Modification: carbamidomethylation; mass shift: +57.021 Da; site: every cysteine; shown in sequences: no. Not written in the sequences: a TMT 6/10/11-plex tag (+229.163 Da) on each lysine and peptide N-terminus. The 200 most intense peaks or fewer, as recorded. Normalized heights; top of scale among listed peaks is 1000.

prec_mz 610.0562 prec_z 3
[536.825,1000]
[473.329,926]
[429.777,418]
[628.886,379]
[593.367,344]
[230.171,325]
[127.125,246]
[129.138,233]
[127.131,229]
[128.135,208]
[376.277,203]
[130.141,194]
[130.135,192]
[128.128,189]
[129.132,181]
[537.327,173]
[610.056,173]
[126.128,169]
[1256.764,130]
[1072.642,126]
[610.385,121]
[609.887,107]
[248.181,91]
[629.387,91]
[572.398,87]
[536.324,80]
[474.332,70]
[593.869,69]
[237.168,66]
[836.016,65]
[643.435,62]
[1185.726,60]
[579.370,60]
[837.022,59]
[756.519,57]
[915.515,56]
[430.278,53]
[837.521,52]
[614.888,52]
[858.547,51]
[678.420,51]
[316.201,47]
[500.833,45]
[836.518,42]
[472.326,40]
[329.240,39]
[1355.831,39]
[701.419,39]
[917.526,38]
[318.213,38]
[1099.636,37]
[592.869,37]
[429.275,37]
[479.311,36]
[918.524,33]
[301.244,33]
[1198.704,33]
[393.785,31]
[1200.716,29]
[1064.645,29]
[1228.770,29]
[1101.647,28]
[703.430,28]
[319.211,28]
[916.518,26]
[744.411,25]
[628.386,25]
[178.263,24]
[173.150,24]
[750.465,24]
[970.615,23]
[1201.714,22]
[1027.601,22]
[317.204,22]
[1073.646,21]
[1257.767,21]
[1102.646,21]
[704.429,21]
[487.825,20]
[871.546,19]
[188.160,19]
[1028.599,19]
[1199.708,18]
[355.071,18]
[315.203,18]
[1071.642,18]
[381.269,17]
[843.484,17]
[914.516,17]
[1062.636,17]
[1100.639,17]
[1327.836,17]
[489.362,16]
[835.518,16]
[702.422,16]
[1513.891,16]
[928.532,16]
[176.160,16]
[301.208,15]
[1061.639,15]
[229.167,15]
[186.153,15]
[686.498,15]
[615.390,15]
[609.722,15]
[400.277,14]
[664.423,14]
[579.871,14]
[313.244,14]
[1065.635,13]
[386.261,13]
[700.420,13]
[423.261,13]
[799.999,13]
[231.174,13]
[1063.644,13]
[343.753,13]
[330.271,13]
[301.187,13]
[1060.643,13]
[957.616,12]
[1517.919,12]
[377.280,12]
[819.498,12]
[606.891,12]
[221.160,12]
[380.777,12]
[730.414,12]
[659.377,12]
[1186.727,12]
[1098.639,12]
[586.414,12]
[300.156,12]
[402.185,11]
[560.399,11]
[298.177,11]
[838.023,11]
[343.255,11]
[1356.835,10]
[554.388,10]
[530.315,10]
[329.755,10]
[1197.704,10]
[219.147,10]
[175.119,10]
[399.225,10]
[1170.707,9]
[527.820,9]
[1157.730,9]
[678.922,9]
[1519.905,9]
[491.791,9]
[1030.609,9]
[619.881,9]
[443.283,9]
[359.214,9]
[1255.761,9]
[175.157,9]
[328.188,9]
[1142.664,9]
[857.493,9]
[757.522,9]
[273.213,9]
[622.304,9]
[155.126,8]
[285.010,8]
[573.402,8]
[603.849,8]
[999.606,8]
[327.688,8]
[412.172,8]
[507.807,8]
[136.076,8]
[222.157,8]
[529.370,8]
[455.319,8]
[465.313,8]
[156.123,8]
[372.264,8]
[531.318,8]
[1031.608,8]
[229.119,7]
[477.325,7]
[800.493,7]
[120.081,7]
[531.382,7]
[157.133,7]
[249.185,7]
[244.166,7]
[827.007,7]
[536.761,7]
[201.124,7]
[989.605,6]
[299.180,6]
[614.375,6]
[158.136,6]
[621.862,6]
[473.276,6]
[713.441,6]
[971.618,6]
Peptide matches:
1) VKGDVDLAVPK (99%)
Calculated mass: 1827.1438 Da
Mass error: +1.6 ppm
Matched intensity: 74%
Backbone bonds with an ion: 10 of 10
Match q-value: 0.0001
Peak annotations: y(1) 376.277 | y(2) 473.329 | y(2)^2+ 237.168 | y(3) 572.398 | y(4) 643.435 | y(5) 756.519 | y(6) 871.546 | y(7) 970.615 | y(9) 1142.664 | y(10)^2+ 750.465 | b(1) 329.240 | b(2) 686.498 | b(2)^2+ 343.753 | b(3)^2+ 372.264 | b(4) 858.547 | b(4)^2+ 429.777 | b(5) 957.616 | b(5)^2+ 479.311 | b(6) 1072.642 | b(6)^2+ 536.825 | b(7) 1185.726 | b(7)^2+ 593.367 | b(8) 1256.764 | b(8)^2+ 628.886 | b(9) 1355.831 | b(9)^2+ 678.420 | y(2)-18 455.319 | y(3)-18 554.388 | b(6)-18^2+ 527.820 | b(8)-18^2+ 619.881 | a(1) 301.244 | a(7) 1157.730 | a(8) 1228.770 | a(9) 1327.836 | parent^3+ 610.056 | DL-28 internal 201.124 | DL internal 229.119 | DLA internal 300.156 | VDL internal 328.188 | VDLA internal 399.225 | KGD internal 530.315 | KGDV internal 629.387 | cleaved tag 230.171 | tag reporter 126.128 | tag reporter 127.125 | tag reporter 127.131 | tag reporter 128.128 | tag reporter 128.135 | tag reporter 129.132 | tag reporter 129.138 | tag reporter 130.135 | tag reporter 130.141 | cleaved tag 13C 231.174 | y(1) 13C 377.280 | b(4)^2+ 13C 430.278 | y(2) 13C 474.332 | b(6)^2+ 13C 537.327 | y(3) 13C 573.402 | b(7)^2+ 13C 593.869 | parent^3+ 13C 610.385 | b(9)^2+ 13C 678.922 | y(5) 13C 757.522 | y(7) 13C 971.618 | b(6) 13C 1073.646 | b(7) 13C 1186.727 | b(8) 13C 1257.767 | b(9) 13C 1356.835

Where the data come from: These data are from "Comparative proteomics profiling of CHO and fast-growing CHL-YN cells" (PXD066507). The sample comes from Cricetulus griseus. Sample details: tmt channels: CHO-K1-IgG cells, CHL-YN-IgG cells, lung tissue (triplicates); fraction: 24. Peptides were generated by digestion with trypsin. How were the spectra acquired? On Orbitrap Fusion Lumos, using HCD.